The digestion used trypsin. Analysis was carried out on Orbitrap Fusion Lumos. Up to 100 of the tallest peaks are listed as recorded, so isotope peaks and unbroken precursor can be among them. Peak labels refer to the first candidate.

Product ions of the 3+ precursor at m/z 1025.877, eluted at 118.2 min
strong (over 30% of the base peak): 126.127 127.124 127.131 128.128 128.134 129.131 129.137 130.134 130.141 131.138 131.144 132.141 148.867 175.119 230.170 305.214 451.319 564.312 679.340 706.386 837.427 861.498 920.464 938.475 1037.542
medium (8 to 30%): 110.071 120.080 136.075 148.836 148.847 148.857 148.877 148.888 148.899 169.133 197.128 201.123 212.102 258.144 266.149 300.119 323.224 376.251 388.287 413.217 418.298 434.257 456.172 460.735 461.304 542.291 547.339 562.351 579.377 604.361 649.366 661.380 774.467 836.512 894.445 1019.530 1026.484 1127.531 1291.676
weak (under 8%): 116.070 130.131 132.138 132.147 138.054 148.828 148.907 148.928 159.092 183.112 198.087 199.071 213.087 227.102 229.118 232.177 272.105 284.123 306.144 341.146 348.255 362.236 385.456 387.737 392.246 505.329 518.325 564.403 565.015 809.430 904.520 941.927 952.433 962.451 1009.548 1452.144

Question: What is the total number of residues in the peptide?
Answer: It contains 24 residues.

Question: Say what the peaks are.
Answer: y1 (451.319), y2 (579.377), y5 (836.512), y9 (1291.676), b1 (362.236), b2 (461.304), b3 (518.325), b4 (649.366), b5 (706.386), b6 (837.427), b7 (938.475), b8 (1037.542), y2-NH3 (562.351), b7-H2O (920.464), b8-H2O (1019.530), a6 (809.430), a8 (1009.548), int GSL (258.144), int SFA (306.144), int PNE (341.146), int PNED (456.172), imm F (120.080), tag ion (305.214), tag reporter (126.127), tag reporter (127.124), tag reporter (127.131), tag reporter (128.128), tag reporter (128.134), tag reporter (129.131), tag reporter (129.137), tag reporter (130.131), tag reporter (130.134), tag reporter (130.141), tag reporter (131.138), tag reporter (131.144), tag reporter (132.138), tag reporter (132.141), tag reporter (132.147)

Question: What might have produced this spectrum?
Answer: {"(+304.21)-GVGMGMTVPVSFAVFPNEDGSLQK(+304.21)": "secure, 99%"}

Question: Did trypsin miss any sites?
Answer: Missed cleavages: none.